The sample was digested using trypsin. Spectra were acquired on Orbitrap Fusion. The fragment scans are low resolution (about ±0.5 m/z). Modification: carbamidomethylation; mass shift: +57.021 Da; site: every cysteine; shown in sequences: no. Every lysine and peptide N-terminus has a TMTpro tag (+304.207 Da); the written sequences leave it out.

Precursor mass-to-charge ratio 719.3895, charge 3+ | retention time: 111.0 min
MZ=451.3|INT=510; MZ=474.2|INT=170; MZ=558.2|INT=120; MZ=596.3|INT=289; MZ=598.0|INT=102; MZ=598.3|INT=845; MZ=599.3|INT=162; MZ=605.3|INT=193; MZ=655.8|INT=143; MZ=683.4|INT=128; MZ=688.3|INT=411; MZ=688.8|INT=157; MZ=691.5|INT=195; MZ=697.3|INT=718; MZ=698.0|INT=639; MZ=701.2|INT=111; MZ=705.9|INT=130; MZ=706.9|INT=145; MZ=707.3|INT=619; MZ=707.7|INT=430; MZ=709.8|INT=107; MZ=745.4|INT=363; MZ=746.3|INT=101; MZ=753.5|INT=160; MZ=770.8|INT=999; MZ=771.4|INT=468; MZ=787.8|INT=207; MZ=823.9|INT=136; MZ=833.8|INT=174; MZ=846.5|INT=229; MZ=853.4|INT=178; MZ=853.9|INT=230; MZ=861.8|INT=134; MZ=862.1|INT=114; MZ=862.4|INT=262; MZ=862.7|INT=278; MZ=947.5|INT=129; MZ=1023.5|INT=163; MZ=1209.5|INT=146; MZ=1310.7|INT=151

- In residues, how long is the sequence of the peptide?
  12 residues in total.

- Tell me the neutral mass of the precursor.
  2155.147 Da [(m/z − 1.00728) × 3].

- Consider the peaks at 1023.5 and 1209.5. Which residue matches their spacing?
  The difference is 186.0, which corresponds to tryptophan (W), residue mass 186.1.

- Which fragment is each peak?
  y1 at 451.3, y5^2 at 474.2, y6-H2O^2 at 558.2, b7-H2O^2 at 596.3, y2 at 598.3, y2 isotope at 599.3, b7^2 at 605.3, b8^2 at 655.8, b9-H2O^2 at 697.3, y3 at 745.4, y3 isotope at 746.3, b10-H2O^2 at 770.8, y4 at 846.5, b11^2 at 853.9, y5 at 947.5, b6 at 1023.5, b7 at 1209.5, b8 at 1310.7

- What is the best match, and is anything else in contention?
  FLLEDTWTTFM[Oxidation]K - 0.99

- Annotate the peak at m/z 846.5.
  The signal at m/z 846.5 corresponds to y4, namely the last 4 residues (TFMK), charge 1+.

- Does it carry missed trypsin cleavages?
  No.

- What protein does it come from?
  Semaphorin 5B (SEMA5B, F6TG69), residues 272 to 283 (shared; other genes: 3).

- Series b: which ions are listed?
  b6, b7, b8 and b11.